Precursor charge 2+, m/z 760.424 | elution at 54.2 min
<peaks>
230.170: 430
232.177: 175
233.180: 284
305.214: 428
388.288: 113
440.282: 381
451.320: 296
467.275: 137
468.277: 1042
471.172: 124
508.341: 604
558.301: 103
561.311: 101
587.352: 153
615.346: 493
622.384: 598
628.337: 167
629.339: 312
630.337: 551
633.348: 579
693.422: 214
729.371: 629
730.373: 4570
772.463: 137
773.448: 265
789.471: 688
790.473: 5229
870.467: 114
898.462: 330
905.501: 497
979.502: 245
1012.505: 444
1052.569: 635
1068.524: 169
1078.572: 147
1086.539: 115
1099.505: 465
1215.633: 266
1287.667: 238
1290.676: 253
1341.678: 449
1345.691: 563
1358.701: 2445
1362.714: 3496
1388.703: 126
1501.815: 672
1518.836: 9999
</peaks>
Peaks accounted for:
mz,ion
451.320,y1+
508.341,y2+
622.384,y3+
693.422,y4+
790.473,y5+
905.501,y6+
1052.569,y7+
468.277,b1+
615.346,b2+
730.373,b3+
898.462,b5+
1012.505,b6+
773.448,y5-NH3+
440.282,a1+
587.352,a2+
870.467,a5+
305.214,tag ion
Top candidate: [TMTpro]-YFDPANGK[TMTpro] [0.99]
Modifications: a TMTpro tag on the N-terminus and a TMTpro tag on K8 | Molecular formula: C58[13C]14H108N12[15N]4O19 | Theoretical neutral mass: 1518.8328 Da | Share of listed intensity explained: 40% | Cleavages seen: 7 of 7 | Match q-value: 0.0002 | Source protein: Elongation factor 2 (Eef2, P05197) | Position in protein: 265-272 | Neutral mass: 1518.833 Da | Order taken from the database: none

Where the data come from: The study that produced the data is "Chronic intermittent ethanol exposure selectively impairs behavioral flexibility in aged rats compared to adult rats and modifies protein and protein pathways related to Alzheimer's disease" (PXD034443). The sample under study is from Rattus norvegicus. Conditions of this sample: material: hippocampus; time: aged (70 weeks old at start); tmt mix: ethanol gavage and water gavage rats; fraction: 7. The protease here was trypsin. Source instrument: Q Exactive HF.